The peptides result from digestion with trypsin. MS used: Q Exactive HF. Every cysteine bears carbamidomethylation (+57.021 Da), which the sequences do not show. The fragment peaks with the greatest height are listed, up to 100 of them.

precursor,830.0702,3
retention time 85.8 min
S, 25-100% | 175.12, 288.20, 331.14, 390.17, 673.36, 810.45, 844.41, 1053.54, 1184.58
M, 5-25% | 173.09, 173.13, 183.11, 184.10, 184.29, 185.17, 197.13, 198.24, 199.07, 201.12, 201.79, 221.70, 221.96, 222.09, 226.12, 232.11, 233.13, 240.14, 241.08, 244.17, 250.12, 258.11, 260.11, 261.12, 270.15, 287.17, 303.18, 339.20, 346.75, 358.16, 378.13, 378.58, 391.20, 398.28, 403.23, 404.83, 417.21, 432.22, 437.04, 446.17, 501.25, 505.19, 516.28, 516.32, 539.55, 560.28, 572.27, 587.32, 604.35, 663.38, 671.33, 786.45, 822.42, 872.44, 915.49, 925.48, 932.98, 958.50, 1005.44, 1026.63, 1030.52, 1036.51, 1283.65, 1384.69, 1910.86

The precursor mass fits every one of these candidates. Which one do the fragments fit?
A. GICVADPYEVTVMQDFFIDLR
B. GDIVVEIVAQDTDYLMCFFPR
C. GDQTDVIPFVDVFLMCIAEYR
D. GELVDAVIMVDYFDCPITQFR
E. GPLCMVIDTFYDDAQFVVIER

Result: A, GICVADPYEVTVMQDFFIDLR. b and y ions matched: 14 for A, 1 for B, 1 for C, 1 for D and 2 for E.

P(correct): 0.99
Assignments:
175.12 → y1
288.20 → y2
403.23 → y3
516.32 → y4
663.38 → y5
810.45 → y6
925.48 → y7
1053.54 → y8
1184.58 → y9
1283.65 → y10
1384.69 → y11
331.14 → b3
501.25 → b5
1005.44 → b9
1036.51 → y8-NH3
390.17 → int PYE
446.17 → int CVAD
505.19 → int DPYE